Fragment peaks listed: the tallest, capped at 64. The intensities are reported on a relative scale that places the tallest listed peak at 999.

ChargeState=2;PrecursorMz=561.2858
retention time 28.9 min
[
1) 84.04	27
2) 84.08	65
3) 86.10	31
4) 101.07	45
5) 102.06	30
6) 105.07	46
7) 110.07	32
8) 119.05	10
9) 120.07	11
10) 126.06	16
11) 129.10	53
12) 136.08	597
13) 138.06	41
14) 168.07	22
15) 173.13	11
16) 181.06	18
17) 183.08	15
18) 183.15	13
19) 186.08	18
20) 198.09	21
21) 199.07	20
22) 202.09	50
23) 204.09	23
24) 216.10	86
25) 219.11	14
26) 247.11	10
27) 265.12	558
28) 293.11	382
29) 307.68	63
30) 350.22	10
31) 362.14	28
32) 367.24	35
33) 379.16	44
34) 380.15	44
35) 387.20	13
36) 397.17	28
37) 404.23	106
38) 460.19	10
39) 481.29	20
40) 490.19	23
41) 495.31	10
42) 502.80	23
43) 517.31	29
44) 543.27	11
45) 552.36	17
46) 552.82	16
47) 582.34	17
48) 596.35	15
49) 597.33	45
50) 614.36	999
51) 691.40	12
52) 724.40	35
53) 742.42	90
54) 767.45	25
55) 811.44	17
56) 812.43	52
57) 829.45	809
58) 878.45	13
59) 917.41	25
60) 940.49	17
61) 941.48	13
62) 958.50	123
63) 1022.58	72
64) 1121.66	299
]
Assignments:
  120.07 y1
  404.23 y3
  517.31 y4
  614.36 y5
  307.68 y5++
  742.42 y6
  829.45 y7
  958.50 y8
  293.11 b2
  380.15 b3
  102.06 y1-H2O
  387.20 y3-NH3
  596.35 y5-H2O
  597.33 y5-NH3
  811.44 y7-H2O
  812.43 y7-NH3
  940.49 y8-H2O
  941.48 y8-NH3
  362.14 b3-H2O
  490.19 b4-H2O
  265.12 a2
  198.09 int. SQ-H2O
  216.10 int. SQ
  367.24 int. PIR
  495.31 int. QPIR
  84.04 E-H2O immonium
  86.10 L/I immonium
  101.07 Q immonium
  136.08 Y immonium
Assignment: YESQPIRQT
ID confidence: almost certain, 99%
Could also be: none found
Modified residues: none
Elemental formula: C48H76N14O17
Monoisotopic mass: 1120.5513 Da
Error: +5.1 ppm
Matched intensity: 79%
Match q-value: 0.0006
Protein: Small ribosomal subunit protein mS39 (PTCD3, Q96EY7)
Position in protein: 559-567
Measured neutral mass: 1120.557 Da
Order taken from the database: R7-Q8

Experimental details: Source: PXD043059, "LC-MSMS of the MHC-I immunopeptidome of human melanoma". The sample analysed here came from Homo sapiens. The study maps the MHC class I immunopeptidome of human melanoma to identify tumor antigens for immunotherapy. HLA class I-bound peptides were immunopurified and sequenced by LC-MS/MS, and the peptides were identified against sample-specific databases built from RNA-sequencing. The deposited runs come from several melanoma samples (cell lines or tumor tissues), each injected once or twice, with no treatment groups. The sample: extract: MHC class I immunoprecipitated peptides. Take into account that no protease digestion was applied to these peptides. Instrument used: orbitrap.